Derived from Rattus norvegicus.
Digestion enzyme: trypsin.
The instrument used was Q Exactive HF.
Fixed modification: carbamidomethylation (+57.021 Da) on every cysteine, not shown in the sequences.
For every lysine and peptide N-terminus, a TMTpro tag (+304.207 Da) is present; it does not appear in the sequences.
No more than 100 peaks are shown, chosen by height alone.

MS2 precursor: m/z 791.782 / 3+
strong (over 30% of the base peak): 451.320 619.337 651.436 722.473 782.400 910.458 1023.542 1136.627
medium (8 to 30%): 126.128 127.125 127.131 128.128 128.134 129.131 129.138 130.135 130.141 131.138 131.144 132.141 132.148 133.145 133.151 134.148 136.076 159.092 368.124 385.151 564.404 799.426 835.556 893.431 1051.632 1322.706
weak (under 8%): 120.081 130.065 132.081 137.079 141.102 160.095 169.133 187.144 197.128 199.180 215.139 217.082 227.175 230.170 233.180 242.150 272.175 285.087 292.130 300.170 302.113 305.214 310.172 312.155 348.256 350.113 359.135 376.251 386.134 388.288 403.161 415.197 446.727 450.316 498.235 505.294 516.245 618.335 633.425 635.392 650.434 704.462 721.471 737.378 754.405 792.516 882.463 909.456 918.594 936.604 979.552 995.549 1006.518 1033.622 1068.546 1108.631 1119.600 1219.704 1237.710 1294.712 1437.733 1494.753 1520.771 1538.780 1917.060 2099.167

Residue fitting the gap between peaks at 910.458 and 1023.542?
The separation is 113.084, consistent with leucine or isoleucine (L/I) at residue mass 113.084.

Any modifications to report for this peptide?
None to report.

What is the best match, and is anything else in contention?
AENYQLLWDTIASLK
Confidence: 0.99

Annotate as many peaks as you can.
[(126.128, "reporter ion"), (127.125, "reporter ion"), (127.131, "reporter ion"), (128.128, "reporter ion"), (128.134, "reporter ion"), (129.131, "reporter ion"), (129.138, "reporter ion"), (130.135, "reporter ion"), (130.141, "reporter ion"), (131.138, "reporter ion"), (131.144, "reporter ion"), (132.141, "reporter ion"), (132.148, "reporter ion"), (133.145, "reporter ion"), (133.151, "reporter ion"), (134.148, "reporter ion"), (136.076, "imm. Y"), (137.079, "imm. Y isotope"), (159.092, "imm. W"), (160.095, "imm. W isotope"), (187.144, "int. TI-CO"), (197.128, "int. TI-H2O"), (199.180, "int. LL-CO"), (215.139, "int. TI"), (217.082, "int. DT"), (227.175, "int. LL"), (242.150, "int. QL"), (272.175, "int. LW-CO"), (292.130, "int. YQ"), (300.170, "int. LW"), (302.113, "int. WD"), (305.214, "cleaved tag"), (348.256, "a1+"), (376.251, "b1+"), (385.151, "int. WDT-H2O"), (403.161, "int. WDT"), (415.197, "int. LWD"), (451.320, "y1+"), (505.294, "b2+"), (516.245, "int. LWDT"), (564.404, "y2+"), (619.337, "b3+"), (633.425, "y3-H2O+"), (651.436, "y3+"), (704.462, "y4-H2O+"), (722.473, "y4+"), (754.405, "a4+"), (782.400, "b4+"), (835.556, "y5+"), (882.463, "a5+"), (893.431, "b5-NH3+"), (910.458, "b5+"), (918.594, "y6-H2O+"), (936.604, "y6+"), (995.549, "a6+"), (1006.518, "b6-NH3+"), (1023.542, "b6+"), (1033.622, "y7-H2O+"), (1051.632, "y7+"), (1108.631, "a7+"), (1119.600, "b7-NH3+"), (1136.627, "b7+"), (1219.704, "y8-H2O+"), (1237.710, "y8+"), (1294.712, "a8+"), (1322.706, "b8+"), (1437.733, "b9+"), (1520.771, "b10-H2O+"), (1538.780, "b10+")]

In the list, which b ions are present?
b1, b2, b3, b4, b5, b6, b7, b8, b9 and b10.